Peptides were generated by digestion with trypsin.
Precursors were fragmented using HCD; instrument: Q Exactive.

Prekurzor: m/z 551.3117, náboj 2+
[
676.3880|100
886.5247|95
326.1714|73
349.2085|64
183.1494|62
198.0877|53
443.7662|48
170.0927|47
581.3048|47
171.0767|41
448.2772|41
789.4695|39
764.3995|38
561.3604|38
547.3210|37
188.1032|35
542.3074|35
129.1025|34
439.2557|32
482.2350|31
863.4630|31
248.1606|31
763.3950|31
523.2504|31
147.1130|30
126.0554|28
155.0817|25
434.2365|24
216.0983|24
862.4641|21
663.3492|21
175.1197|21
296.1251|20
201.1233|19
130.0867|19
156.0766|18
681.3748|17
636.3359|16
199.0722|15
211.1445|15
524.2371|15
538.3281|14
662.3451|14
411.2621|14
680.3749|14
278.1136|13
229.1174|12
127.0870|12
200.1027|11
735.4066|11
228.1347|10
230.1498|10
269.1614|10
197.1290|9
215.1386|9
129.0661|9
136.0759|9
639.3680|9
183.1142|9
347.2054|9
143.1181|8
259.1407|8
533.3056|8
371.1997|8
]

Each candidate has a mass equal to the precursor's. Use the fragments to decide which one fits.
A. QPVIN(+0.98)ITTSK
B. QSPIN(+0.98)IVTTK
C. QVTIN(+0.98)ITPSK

The answer is QSPIN(+0.98)IVTTK, option B.

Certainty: 99%
Peak assignments:
* 676.3880 = y6
* 886.5247 = y8
* 326.1714 = internal-PIN(+0.98)
* 349.2085 = y3
* 183.1494 = internal-PI-CO
* 198.0877 = b2-H2O
* 443.7662 = y8++
* 448.2772 = y4
* 789.4695 = y7
* 561.3604 = y5
* 188.1032 = a2
* 542.3074 = parent-H2O++
* 129.1025 = y1-H2O
* 439.2557 = internal-PIN(+0.98)I
* 248.1606 = y2
* 523.2504 = b5-H2O
* 147.1130 = y1
* 216.0983 = b2
* 296.1251 = b3-NH3
* 201.1233 = internal-VT
* 130.0867 = y1-NH3
* 636.3359 = b6-H2O
* 199.0722 = b2-NH3
* 211.1445 = internal-PI
* 524.2371 = b5-NH3
* 538.3281 = internal-PIN(+0.98)IV
* 229.1174 = internal-IN(+0.98)
* 735.4066 = b7-H2O
* 230.1498 = y2-H2O
* 639.3680 = internal-PIN(+0.98)IVT
* 183.1142 = internal-VT-H2O